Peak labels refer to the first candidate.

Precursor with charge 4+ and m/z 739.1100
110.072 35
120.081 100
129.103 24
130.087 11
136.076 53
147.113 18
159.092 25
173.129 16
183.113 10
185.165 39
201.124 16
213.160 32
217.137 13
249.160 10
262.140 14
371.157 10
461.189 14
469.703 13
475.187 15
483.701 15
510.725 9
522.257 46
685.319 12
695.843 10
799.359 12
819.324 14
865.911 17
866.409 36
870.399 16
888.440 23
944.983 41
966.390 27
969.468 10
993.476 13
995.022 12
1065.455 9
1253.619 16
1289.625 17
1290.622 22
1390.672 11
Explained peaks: 147.11 (y1 +K), 262.14 (y2 +D), 522.26 (y4 +PY), 685.32 (y5 +Y), 799.36 (y6 +N), 870.40 (y7 +A), 969.47 (y8 +V), 1253.62 (y12), 1390.67 (y13 +H), 695.84 (y13++), 888.44 (y17++), 944.98 (y18++ +L), 819.32 (b6), 966.39 (b7 +F), 483.70 (b7++), 1065.46 (b8 +V), 129.10 (y1-H2O), 130.09 (y1-NH3), 475.19 (b7-NH3++), 173.13 (int(LS-CO)), 183.11 (int(LS-H2O)), 185.17 (int(VL-CO)), 201.12 (int(LS)), 213.16 (int(VL)), 110.07 (immonium H), 120.08 (immonium F), 136.08 (immonium Y), 159.09 (immonium W)
Assignment: WM(+15.99)HSFNFVLSANLHGGAVVANYPYDK (confidence 99%)
Modified residues: oxidation on M2
Elemental formula: C137H193N35O37S
Theoretical neutral mass: 2952.4017 Da
Mass error: +3.1 ppm
Protein match: Carboxypeptidase N catalytic chain (CPN1, P15169)
Stretches of unproven order: W1-N6, S10-L13, G15-V18, P23-Y24

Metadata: Biological source: Homo sapiens. The protease used was trypsin. Fragmentation was done with HCD.